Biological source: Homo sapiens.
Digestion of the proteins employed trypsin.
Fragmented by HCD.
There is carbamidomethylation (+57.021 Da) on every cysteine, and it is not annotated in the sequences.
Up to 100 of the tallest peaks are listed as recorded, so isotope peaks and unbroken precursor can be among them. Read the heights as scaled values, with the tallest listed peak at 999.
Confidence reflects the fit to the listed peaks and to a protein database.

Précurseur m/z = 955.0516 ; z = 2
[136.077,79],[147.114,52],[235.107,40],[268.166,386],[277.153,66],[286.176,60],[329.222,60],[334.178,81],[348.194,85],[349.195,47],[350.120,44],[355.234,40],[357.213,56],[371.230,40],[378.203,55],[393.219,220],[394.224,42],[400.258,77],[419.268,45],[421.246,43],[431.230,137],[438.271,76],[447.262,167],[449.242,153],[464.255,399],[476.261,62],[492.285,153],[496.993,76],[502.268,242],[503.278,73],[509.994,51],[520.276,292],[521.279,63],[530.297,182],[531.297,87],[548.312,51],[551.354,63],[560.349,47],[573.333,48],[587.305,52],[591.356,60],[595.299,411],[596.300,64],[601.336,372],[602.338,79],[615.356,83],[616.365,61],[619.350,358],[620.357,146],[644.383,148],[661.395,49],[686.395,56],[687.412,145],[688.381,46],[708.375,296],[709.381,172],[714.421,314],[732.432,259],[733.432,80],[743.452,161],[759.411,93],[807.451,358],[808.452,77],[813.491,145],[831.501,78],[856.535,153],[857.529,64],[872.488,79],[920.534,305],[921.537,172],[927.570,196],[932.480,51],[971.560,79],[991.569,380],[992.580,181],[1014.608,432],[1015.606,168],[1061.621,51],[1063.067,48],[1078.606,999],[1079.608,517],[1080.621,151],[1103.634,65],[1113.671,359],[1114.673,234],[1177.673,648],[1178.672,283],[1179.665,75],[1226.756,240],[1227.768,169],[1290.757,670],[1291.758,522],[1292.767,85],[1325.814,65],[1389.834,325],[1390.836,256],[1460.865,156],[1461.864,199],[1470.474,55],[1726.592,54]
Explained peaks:
- Imm-Y, 136.077
- y1, 147.114
- YA internal, 235.107
- b3-18, 268.166
- b3, 286.176
- y3-64, 329.222
- YAV internal, 334.178
- LYA internal, 348.194
- MAM[+15.9949] internal, 350.120
- LVSA internal, 371.230
- TLY internal, 378.203
- y3, 393.219
- y3 13C, 394.224
- y4-64, 400.258
- a4, 421.246
- b4-18, 431.230
- LYAV internal, 447.262
- b4, 449.242
- y4, 464.255
- a5, 492.285
- b5-18, 502.268
- b5, 520.276
- b5 13C, 521.279
- y5-64, 531.297
- a6, 591.356
- y5, 595.299
- y5 13C, 596.300
- b6-18, 601.336
- b6-18 13C, 602.338
- b6, 619.350
- b6 13C, 620.357
- y6-64, 644.383
- y6, 708.375
- y6 13C, 709.381
- b7-18, 714.421
- b7, 732.432
- b7 13C, 733.432
- y7-64, 743.452
- y7, 807.451
- y7 13C, 808.452
- b8-18, 813.491
- b8, 831.501
- y8-64, 856.535
- y8, 920.534
- y8 13C, 921.537
- y9-64, 927.570
- b10-18, 971.560
- y9, 991.569
- y9 13C, 992.580
- y10-64, 1014.608
- y10-64 13C, 1015.606
- y10, 1078.606
- y10 13C, 1079.608
- y11-64, 1113.671
- y11-64 13C, 1114.673
- y11, 1177.673
- y11 13C, 1178.672
- y11 13C2, 1179.665
- y12-64, 1226.756
- y12-64 13C, 1227.768
- y12, 1290.757
- y12 13C, 1291.758
- y12 13C2, 1292.767
- y13, 1389.834
- y13 13C, 1390.836
- y14, 1460.865
- y14 13C, 1461.864
Call: ATLYAVLVSALVLMAM[+15.9949]VK (prob. 0.99)
Modified residues: oxidation on M16; Formula: C88H153N19O23S2; Calculated mass: 1908.0828 Da; Precursor mass error: +3.1 ppm; Cleavages seen: 14 of 17